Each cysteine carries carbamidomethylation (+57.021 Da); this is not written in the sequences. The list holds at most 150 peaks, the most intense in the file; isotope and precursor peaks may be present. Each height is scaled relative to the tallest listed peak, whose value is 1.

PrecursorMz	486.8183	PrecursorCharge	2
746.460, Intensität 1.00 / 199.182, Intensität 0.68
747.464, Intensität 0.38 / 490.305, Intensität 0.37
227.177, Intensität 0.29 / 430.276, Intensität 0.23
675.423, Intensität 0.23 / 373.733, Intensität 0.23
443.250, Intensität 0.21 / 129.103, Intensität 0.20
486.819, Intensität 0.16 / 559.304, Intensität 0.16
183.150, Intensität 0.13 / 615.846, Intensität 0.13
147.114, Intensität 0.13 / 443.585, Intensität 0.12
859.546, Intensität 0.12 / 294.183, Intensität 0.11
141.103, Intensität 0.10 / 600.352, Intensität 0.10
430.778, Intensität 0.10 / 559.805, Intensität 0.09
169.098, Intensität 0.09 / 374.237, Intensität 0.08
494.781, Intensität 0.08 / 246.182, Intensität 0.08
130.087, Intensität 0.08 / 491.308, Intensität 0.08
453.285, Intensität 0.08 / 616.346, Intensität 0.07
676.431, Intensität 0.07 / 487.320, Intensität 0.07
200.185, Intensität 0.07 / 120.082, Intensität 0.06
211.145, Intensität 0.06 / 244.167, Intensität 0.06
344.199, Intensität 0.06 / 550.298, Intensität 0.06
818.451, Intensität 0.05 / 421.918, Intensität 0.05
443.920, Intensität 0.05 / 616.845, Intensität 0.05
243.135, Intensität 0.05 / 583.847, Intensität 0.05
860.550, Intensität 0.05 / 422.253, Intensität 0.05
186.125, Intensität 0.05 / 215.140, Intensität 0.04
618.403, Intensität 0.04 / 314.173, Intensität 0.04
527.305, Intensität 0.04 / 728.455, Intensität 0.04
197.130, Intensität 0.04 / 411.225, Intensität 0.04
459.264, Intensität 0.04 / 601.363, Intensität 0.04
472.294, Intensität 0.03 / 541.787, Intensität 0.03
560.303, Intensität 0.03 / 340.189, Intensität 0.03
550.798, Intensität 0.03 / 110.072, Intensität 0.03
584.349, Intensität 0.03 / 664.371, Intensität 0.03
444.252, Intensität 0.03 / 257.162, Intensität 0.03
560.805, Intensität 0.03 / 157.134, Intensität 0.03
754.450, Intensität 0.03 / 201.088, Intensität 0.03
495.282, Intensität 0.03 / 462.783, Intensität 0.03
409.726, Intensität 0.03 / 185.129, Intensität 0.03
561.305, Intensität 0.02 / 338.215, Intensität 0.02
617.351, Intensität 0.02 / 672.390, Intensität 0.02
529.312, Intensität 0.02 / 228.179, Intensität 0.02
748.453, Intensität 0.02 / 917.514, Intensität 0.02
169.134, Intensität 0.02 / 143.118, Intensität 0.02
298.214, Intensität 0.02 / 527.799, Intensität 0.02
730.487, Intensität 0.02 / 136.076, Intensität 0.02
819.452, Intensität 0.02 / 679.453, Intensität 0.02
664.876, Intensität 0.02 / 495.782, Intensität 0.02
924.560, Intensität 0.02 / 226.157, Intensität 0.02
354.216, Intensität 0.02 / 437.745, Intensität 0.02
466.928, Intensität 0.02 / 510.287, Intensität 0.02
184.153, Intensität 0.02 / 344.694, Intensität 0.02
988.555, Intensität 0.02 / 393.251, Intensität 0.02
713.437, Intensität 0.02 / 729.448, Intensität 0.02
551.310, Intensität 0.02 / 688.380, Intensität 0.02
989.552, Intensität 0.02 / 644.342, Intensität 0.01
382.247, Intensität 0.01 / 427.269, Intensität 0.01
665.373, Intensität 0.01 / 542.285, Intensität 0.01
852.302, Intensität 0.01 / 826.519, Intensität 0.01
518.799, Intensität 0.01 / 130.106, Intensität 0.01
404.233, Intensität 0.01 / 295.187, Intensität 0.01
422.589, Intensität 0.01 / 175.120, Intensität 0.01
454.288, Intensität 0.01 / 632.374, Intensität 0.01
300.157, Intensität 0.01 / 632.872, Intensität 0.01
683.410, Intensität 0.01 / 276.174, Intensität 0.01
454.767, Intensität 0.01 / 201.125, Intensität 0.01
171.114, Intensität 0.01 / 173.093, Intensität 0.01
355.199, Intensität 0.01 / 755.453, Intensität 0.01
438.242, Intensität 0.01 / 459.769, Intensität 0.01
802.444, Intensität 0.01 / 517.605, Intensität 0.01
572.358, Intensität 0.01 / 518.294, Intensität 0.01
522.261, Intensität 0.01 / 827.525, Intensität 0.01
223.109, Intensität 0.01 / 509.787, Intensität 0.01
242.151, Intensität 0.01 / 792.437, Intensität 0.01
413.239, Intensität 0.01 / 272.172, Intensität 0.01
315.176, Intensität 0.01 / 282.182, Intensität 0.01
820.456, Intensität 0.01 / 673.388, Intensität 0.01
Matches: {"LLAGKPVFK": "confident"}
PTMs: none
Formula: C48H81N11O10
Theoretical neutral mass: 971.6168 Da
Matched intensity: 60%
Cleavages seen: 8 of 8
Observed mass: 971.622 Da
Order taken from the database: none
Ions assigned:
y1	147.11
y2	294.18
y3	393.25
y4	490.31
y5	618.40
y6	675.42
y6 2+	338.22
y7	746.46
y7 2+	373.73
y8	859.55
y8 2+	430.28
b2	227.18
b3	298.21
b7	679.45
b8	826.52
y1-H2O	129.10
y1-NH3	130.09
y2-H2O	276.17
y4-H2O	472.29
b6-NH3 2+	282.18
a2	199.18
parent 2+	486.82
LA-CO internal	157.13
PV-CO internal	169.13
LA internal	185.13
GK internal	186.13
PV internal	197.13
KP internal	226.16
LAG internal	242.15
AGK internal	257.16
PVF internal	344.20
AGKP internal	354.22
GKPV internal	382.25
imm F	120.08
y1-H2O M+1	130.11
a2 M+1	200.19
b2 M+1	228.18
y2 M+1	295.19
y7 2+ M+1	374.24
y8 2+ M+1	430.78
parent 2+ M+1	487.32
y4 M+1	491.31
y6 M+1	676.43
y7 M+1	747.46
b8 M+1	827.53
y8 M+1	860.55

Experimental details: This sample is of Homo sapiens origin. Tandem mass spectra were obtained by HCD.